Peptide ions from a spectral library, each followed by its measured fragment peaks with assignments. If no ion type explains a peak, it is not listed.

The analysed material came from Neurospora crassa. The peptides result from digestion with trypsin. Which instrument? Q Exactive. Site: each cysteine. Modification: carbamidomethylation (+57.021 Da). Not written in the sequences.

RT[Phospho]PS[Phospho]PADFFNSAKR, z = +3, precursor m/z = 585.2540
112.09 16 Imm-R-NH3
120.08 100 Imm-F
158.09 9 y1-NH3
175.12 56 y1
338.12 12 b2
461.28 11 y4
504.20 22 b4-H3PO4
575.33 23 y5
705.37 7 y6-NH3
787.32 8 b7-H3PO4
869.47 7 y7
Confidence: firm